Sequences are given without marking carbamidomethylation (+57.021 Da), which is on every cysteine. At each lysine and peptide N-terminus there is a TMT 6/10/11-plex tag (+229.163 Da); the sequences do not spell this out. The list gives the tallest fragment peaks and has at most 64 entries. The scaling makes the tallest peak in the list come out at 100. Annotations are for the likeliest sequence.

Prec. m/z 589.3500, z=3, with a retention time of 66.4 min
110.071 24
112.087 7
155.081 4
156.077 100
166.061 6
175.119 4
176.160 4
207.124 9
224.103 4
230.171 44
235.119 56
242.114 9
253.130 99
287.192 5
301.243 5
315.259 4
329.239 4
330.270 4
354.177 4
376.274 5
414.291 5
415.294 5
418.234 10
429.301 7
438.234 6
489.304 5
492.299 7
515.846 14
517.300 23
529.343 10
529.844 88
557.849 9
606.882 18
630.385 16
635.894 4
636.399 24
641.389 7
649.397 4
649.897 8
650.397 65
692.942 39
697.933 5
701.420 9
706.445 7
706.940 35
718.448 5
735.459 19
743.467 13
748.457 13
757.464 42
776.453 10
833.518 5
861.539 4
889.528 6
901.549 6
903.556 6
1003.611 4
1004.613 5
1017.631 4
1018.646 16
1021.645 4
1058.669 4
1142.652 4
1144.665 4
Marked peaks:
y1 +H: 156.077
y2 +P: 253.130
y3 +T: 354.177
b1 +G: 287.192
b2 +M: 418.234
b3 +V: 517.300
b4 +L: 630.385
b5 +A: 701.420
b6^2 +K: 529.844
b8^2 +PG: 606.882
b9^2 +S: 650.397
b10^2 +I: 706.940
b11^2 +T: 757.464
y2-H2O: 235.119
b9-H2O^2: 641.389
b10-H2O^2: 697.933
b11-H2O^2: 748.457
a3: 489.304
int. PG: 155.081
int. PGS-H2O: 224.103
int. PGS: 242.114
int. AK: 429.301
immonium H: 110.071
intact tag: 230.171
Ranked matches:
#1 GMVLAKPGSITPH, very strong
Modifications: only the fixed ones
Precursor error: -2.5 ppm
Intensity explained: 69%
Backbone bonds with an ion: 11 of 12
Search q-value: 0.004
Protein's organism: Synechococcus elongatus
Neutral mass: 1765.028 Da
Specificity: one end was not made by the enzyme
Residues whose order the peaks leave open: P7-G8

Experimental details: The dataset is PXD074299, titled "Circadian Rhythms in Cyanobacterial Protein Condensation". The sample was sourced from Synechococcus elongatus PCC 7942 = FACHB-805. The study asks how the circadian clock controls glycogen metabolism in the cyanobacterium Synechococcus elongatus PCC 7942, focusing on rhythmic condensation of glycogen synthase GlgA. Cells collected at dawn and dusk were separated into insoluble pellet and soluble supernatant fractions, and their proteomes were compared by TMT-labelled quantitative proteomics. Sample details: strain: PCC 7942; time: dusk; extract: insoluble pellet fraction. For digestion, trypsin was used. Setup: Orbitrap Fusion Lumos, HCD.